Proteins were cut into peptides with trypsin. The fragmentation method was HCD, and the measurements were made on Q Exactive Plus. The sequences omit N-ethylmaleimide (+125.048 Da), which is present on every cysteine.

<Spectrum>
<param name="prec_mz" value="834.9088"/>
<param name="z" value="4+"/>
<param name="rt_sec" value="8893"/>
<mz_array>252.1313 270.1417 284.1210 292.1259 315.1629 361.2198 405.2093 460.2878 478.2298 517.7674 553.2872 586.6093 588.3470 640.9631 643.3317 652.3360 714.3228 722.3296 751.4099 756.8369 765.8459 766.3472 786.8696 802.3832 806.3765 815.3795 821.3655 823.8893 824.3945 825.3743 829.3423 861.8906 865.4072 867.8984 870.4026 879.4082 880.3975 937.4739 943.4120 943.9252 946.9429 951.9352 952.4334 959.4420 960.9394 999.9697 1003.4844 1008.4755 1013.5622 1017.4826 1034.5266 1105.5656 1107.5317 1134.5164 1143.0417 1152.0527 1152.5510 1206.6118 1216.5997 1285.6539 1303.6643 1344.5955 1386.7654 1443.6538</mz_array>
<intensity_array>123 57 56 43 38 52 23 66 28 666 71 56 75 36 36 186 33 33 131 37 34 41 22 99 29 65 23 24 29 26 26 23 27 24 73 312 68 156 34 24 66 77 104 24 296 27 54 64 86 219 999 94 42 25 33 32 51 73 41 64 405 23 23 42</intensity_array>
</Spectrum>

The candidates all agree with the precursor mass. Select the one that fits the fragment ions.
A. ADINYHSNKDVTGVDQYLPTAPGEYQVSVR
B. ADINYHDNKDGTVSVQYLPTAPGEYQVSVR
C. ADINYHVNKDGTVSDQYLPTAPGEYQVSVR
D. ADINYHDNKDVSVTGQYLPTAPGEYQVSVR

Final answer: B, ADINYHDNKDGTVSVQYLPTAPGEYQVSVR.

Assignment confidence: 0.99
Ions assigned:
361.2198,y3+
460.2878,y4+
588.3470,y5+
751.4099,y6+
937.4739,y8+
1034.5266,y9+
517.7674,y9++
1105.5656,y10+
553.2872,y10++
1206.6118,y11+
1303.6643,y12+
652.3360,y12++
714.3228,b6+
829.3423,b7+
1443.6538,b13+
722.3296,b13++
765.8459,b14++
815.3795,b15++
879.4082,b16++
586.6093,b16+++
960.9394,b17++
640.9631,b17+++
1017.4826,b18++
1152.0527,b21++
1285.6539,y12-H2O+
643.3317,y12-H2O++
756.8369,b14-H2O++
806.3765,b15-H2O++
870.4026,b16-H2O++
951.9352,b17-H2O++
952.4334,b17-NH3++
1008.4755,b18-H2O++
1107.5317,b20-H2O++
1143.0417,b21-H2O++
478.2298,int(SVQY)
766.3472,b14++ M+1
1152.5510,b21++ M+1